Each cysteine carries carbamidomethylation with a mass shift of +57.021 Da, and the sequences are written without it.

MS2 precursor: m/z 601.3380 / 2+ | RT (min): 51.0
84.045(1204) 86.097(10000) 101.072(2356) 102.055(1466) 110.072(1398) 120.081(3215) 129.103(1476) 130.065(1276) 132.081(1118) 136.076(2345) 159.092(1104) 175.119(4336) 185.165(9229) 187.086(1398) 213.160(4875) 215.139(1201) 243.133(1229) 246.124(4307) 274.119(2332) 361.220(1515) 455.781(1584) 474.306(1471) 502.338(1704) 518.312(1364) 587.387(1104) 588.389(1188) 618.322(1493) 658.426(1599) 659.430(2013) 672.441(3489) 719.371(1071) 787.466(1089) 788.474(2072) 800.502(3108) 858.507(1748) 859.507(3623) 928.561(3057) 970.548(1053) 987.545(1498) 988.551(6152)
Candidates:
- SWQQGITLLR: 99%
Modifications: none; Theoretical neutral mass: 1200.6615 Da; Error: -0.0 ppm; Explained intensity: 39%; Bond coverage: 5 of 9; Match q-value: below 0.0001; Taxon: Frankia alni; Measured neutral mass: 1200.661 Da; Residues the ladder does not order: S1-W2, G5-I6, T7-L9
Peak assignments:
175.119 → y1
502.338 → y4
672.441 → y6
800.502 → y7
928.561 → y8
274.119 → b2
455.781 → y8-H2O²⁺
246.124 → a2
84.045 → Imm-Q-NH3
86.097 → Imm-L/I
101.072 → Imm-Q
159.092 → Imm-W
Probably co-isolated: VLEAEALISVR, 2+, precursor 600.35. Ions: b2 213.160, y3 361.220, y4 474.306, y5 587.387, y6 658.426, y7 787.466, y8 858.507, y9 987.545

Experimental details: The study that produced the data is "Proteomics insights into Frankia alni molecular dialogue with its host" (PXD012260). The biological source of the sample is Frankia alni ACN14a. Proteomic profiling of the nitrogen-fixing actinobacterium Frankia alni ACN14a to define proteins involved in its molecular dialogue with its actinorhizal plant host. Experimental condition: strain: ACN14a. The proteins had been digested by trypsin. Instrument: Q Exactive.